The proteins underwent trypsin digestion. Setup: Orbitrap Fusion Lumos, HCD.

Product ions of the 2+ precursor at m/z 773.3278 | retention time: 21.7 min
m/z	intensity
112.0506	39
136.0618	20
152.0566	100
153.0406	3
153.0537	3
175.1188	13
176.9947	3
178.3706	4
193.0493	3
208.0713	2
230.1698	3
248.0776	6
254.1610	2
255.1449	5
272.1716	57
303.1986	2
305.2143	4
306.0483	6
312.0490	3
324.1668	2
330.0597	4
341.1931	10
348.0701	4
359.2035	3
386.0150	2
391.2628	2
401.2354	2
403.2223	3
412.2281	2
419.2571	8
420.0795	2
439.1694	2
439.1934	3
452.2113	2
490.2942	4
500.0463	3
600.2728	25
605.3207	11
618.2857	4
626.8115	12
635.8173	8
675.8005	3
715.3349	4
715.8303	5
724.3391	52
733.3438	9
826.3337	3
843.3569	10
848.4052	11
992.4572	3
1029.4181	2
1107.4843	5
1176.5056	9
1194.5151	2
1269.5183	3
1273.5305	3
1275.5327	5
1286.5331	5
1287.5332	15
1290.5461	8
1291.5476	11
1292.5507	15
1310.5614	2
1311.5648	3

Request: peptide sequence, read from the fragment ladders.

The precursor, m/z 773.3278 with charge state 2+, has neutral mass 1544.641 Da.

y series (read from the C-terminus; start 19.018, water plus a proton):
y1 175.1188: +156.1010 = R
y2 272.1716: +97.0528 = P
y3 439.1694: +166.9978 = S(+79.97)
MH+ exceeds the last y ion by 1106.48, corresponding to a gap (residues unknown)

Reading the b ions from the N-terminus, with a proton (1.007) as the start:
b1 419.2571: +418.2498 = N with the terminal +304.21
b2 490.2942: +71.0371 = A
b3 605.3207: +115.0265 = D
b5 848.4052: +243.0845 = a gap (could be D + Q, or E + N, or G + W, in either order)
b7 992.4572: +144.0520 = a gap (could be G + S, in either order)
b8 1107.4843: +115.0271 = D
Step from the final b ion to the whole peptide (MH+ - H2O): 420.15 = a gap (residues unknown)

So far the sequence reads [TMTpro]-NAD[243.0845][144.0520]DS[Phospho]PR, with masses in place of the unread parts.

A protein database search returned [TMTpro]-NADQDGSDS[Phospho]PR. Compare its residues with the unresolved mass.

QD accounts for the 243.0845 gap (calc. 243.086).
GS accounts for the 144.0520 gap (calc. 144.053).
Total: 1544.643 Da calculated, 1544.641 Da from the precursor.

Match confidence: 99%
Assignments:
| m/z | ion |
|---|---|
| 175.1188 | y1+ |
| 254.1610 | y2-H2O+ |
| 255.1449 | y2-NH3+ |
| 272.1716 | y2+ |
| 305.2143 | whole tag |
| 341.1931 | y3-H3PO4+ |
| 391.2628 | a1+ |
| 419.2571 | b1+ |
| 439.1694 | y3+ |
| 490.2942 | b2+ |
| 600.2728 | y6-H3PO4+ |
| 605.3207 | b3+ |
| 724.3391 | parent-H3PO4++ |
| 843.3569 | y8-H3PO4+ |
| 848.4052 | b5+ |
| 992.4572 | b7+ |
| 1029.4181 | y10-H3PO4+ |
| 1107.4843 | b8+ |
| 1176.5056 | b9-H3PO4+ |